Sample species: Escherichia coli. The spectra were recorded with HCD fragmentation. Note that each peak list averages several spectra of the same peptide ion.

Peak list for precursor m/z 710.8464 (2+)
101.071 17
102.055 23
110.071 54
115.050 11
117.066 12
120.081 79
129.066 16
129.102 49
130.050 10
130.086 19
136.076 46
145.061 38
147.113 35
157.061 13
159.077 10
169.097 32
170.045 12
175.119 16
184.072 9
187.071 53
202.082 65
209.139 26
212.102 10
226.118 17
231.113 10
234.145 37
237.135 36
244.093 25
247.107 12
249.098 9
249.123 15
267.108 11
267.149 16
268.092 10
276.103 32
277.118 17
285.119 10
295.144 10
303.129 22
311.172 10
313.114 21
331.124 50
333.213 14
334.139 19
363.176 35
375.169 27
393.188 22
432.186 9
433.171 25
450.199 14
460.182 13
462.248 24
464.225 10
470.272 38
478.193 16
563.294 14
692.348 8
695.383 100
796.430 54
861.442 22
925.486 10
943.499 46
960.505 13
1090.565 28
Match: SGGEFFTPQHVSK (high, 99%)
Mods: none; Monoisotopic mass: 1419.6783 Da; Explained intensity: 76%; Backbone bonds with an ion: 10 of 12
Peak annotations:
imm(Q): 101.071
imm(E): 102.055
imm(H): 110.071
internal GG: 115.050
a2: 117.066
imm(F): 120.081
y1-H2O: 129.102
y1-NH3: 130.086
b2: 145.061
y1: 147.113
internal GE-CO: 159.077
b3-H2O: 184.072
internal GE: 187.071
b3: 202.082
internal HV-CO: 209.139
internal PQ: 226.118
internal FT-H2O: 231.113
y2: 234.145
internal HV: 237.135
internal GGE: 244.093
internal FT: 249.123
internal FF-CO: 267.149
internal EF: 277.118
internal FF: 295.144
a4: 303.129
b4-H2O: 313.114
b4: 331.124
y3: 333.213
internal GEF: 334.139
internal PQH: 363.176
a5: 450.199
b5-H2O: 460.182
internal PQHV: 462.248
internal TPQH: 464.225
y4: 470.272
b5: 478.193
y6: 695.383
y7: 796.430
y8-H2O: 925.486
y8: 943.499
y9: 1090.565